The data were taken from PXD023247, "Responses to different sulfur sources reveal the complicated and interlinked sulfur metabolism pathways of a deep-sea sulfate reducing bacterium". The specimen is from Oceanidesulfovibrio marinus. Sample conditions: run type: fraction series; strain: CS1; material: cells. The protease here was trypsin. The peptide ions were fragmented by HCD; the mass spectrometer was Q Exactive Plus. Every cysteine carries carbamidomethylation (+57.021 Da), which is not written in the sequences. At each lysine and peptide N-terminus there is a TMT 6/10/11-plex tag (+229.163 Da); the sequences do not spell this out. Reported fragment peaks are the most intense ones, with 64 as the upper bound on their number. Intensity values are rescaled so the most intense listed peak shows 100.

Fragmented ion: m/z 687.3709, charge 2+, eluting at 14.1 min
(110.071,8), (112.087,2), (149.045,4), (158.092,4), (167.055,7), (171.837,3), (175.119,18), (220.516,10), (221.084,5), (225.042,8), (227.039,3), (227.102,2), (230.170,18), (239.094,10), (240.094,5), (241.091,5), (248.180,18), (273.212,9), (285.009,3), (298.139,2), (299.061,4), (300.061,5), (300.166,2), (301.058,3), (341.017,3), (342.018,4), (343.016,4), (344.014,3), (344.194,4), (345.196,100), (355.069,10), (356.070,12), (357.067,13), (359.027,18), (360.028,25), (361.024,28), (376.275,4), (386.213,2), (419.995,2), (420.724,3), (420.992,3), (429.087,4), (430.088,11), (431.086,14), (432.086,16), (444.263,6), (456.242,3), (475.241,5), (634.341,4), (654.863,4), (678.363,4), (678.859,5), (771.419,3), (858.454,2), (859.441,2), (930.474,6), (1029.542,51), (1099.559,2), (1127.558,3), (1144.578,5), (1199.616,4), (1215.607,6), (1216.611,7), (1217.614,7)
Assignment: N(deam)VANAASAQAAR
Estimated confidence: 99%
Theoretical neutral mass: 1372.7262 Da | Bond coverage: 6 of 11 | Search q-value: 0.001 | Precursor neutral mass: 1372.727 Da
Ion assignments: [(112.087, "immonium R-NH3"), (158.092, "y1-NH3"), (175.119, "y1"), (230.170, "intact tag"), (300.166, "y3-NH3"), (345.196, "b1"), (444.263, "b2"), (678.363, "parent-H2O^2"), (678.859, "parent-NH3^2"), (771.419, "b6"), (858.454, "b7"), (859.441, "y9"), (930.474, "y10"), (1029.542, "y11"), (1199.616, "b11")]